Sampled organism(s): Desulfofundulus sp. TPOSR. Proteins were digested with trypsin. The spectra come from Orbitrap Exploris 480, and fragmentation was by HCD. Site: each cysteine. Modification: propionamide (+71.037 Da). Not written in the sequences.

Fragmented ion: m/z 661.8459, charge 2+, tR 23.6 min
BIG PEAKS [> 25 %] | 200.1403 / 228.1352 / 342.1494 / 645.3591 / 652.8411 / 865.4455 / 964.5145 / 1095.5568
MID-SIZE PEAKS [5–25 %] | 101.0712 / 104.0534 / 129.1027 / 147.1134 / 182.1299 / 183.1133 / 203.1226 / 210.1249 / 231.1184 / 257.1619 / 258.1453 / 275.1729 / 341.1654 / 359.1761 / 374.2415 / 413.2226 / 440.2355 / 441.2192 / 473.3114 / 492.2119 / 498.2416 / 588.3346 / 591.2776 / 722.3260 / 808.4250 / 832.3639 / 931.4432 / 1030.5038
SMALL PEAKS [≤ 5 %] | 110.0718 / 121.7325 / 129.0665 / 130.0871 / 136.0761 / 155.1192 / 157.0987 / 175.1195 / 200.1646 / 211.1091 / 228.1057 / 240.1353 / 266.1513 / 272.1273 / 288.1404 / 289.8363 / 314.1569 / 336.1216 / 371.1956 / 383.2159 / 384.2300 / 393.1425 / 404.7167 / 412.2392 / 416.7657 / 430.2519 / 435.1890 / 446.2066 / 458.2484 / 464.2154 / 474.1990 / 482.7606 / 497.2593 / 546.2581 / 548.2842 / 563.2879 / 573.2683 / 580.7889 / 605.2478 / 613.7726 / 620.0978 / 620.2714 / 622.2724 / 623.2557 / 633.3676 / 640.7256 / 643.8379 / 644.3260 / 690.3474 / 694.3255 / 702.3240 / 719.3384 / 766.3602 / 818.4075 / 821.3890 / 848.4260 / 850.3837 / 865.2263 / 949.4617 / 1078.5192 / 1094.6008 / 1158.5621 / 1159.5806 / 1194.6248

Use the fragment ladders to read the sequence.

The precursor ion at m/z 661.8459 carries charge 2+, so its neutral mass is 1321.677 Da.

y series, read from the C-terminus, starting from water plus a proton (19.018):
y1 147.1134: +128.0956 = K
y2 275.1729: +128.0595 = Q
y3 374.2415: +99.0686 = V
y4 473.3114: +99.0699 = V
y5 588.3346: +115.0232 = D
y6 645.3591: +57.0245 = G
y7 808.4250: +163.0659 = Y
y8 865.4455: +57.0205 = G
y9 964.5145: +99.0690 = V
y10 1095.5568: +131.0423 = M
y11 1194.6248: +99.0680 = V
Spacing between the final y ion and MH+: 128.06 = Q

From a start of one proton (1.007), the b ions read from the N-terminal end:
b2 228.1352: +227.1279 = a mass that would fit A + R, or L/I + N, or Q + V
b3 359.1761: +131.0409 = M
b4 458.2484: +99.0723 = V
b(n) 850.3837: +392.1353 = a stretch that the mass alone does not identify

Matched peptide: QVMVGYGDVVQK. Calculated mass: 1321.670 Da.

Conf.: 0.99
Peak labels: 865.45 = y8; 200.14 = a2; 1095.56 = y10; 228.14 = b2; 652.84 = p-H2O++; 964.51 = y9; 342.15 = b3-NH3; 645.36 = y6; 104.05 = immonium M; 359.18 = b3; 210.12 = b2-H2O; 275.17 = y2; 374.24 = y3; 808.43 = y7; 341.17 = b3-H2O; 473.31 = y4; 258.15 = y2-NH3; 832.36 = b8-H2O; 931.44 = b9-H2O; 203.12 = int VM-CO; 101.07 = a1; 147.11 = y1; 1030.50 = b10-H2O; 129.10 = y1-H2O; 498.24 = b5-NH3; 440.24 = b4-H2O; 441.22 = b4-NH3; 257.16 = y2-H2O; 231.12 = int VM; 588.33 = y5; 211.11 = b2-NH3; 848.43 = y8-NH3; 1194.62 = y11; 130.09 = y1-NH3; 393.14 = int GYGD; 497.26 = b5-H2O; 136.08 = immonium Y; 1158.56 = b11-H2O; 272.13 = int GDV; 458.25 = b4; 404.72 = y7++; 548.28 = y10++; 850.38 = b8; 336.12 = int YGD; 371.20 = int GDVV; 435.19 = int YGDV; 288.14 = int MVG; 430.25 = a4; 482.76 = y9++; 157.10 = int VG; 1078.52 = y10-NH3